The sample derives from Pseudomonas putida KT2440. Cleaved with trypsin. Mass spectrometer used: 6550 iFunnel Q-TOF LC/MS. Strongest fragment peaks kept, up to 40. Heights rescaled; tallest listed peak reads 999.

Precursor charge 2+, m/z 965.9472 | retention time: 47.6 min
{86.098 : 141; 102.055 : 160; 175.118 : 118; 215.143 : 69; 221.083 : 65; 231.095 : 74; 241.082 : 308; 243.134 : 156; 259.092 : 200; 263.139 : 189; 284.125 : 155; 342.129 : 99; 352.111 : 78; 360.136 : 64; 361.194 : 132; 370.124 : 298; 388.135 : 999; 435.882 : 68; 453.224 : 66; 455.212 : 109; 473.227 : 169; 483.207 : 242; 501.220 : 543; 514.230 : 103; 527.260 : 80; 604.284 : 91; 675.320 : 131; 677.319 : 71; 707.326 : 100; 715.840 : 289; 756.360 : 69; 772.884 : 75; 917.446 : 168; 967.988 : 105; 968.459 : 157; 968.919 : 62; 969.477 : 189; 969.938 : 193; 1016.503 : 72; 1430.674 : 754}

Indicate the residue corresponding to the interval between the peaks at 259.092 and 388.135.
Gap of 129.043 observed, consistent with residue mass 129.043 for glutamate (E).

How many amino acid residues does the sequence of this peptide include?
Residue count: 16.

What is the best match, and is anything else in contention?
EEEIPADMVELANEWR - 90%

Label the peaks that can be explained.
b3 (388.135), y12 (1430.674), b4 (501.220), b2-H2O (241.082), b3-H2O (370.124), y12^2 (715.840), b4-H2O (483.207), b2 (259.092), a4 (473.227), y7 (917.446), a1 (102.055), internal-EI (243.134), internal-PAD (284.125), Imm-L/I (86.098), y2 (361.194), y5 (675.320), y1 (175.118), internal-PADMV (514.230), y12-NH3^2 (707.326), y4 (604.284), a2 (231.095), y8 (1016.503), a3 (360.136)

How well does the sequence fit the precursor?
The mass error is +1.0 ppm, as the calculated m/z is 965.9462.